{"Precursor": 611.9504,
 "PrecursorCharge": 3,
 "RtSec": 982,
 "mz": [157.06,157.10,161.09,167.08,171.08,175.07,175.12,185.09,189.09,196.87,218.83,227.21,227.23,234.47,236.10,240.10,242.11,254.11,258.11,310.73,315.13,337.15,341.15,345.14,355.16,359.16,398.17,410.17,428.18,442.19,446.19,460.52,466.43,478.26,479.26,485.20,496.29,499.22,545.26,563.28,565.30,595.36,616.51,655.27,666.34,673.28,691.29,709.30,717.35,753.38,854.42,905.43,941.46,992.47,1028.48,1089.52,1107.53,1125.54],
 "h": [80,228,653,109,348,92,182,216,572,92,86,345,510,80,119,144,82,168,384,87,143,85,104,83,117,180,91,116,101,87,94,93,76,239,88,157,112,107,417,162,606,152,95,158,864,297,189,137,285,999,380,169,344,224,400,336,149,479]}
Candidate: TSSTSSSAPSSTSTSTTTR - secure
Chemical formula: C69H120N22O36 | Theoretical neutral mass: 1832.8236 Da | Error: +3.2 ppm | Backbone bonds with an ion: 10 of 18 | From protein: Keratin 91 (krt91, Q6DHB6) | Precursor neutral mass: 1832.829 Da | Residues whose order the peaks leave open: T1-S2, S3-A8
Assignments: 157.06 (internal SS-H2O); 157.10 (internal PS-CO); 161.09 (a2); 167.08 (internal PS-H2O); 171.08 (b2-H2O); 175.07 (internal SS); 175.12 (y1); 185.09 (internal PS); 189.09 (b2); 258.11 (b3-H2O); 359.16 (b4-H2O); 446.19 (b5-H2O); 478.26 (y4); 563.28 (y11++); 565.30 (y5); 666.34 (y6); 691.29 (b8-H2O); 709.30 (b8); 753.38 (y7); 854.42 (y8); 941.46 (y9); 1028.48 (y10); 1107.53 (y11-H2O); 1125.54 (y11)

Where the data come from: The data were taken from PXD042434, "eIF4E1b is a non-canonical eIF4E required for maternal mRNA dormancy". Sample: Danio rerio. For digestion, trypsin was used. Precursors were fragmented using HCD.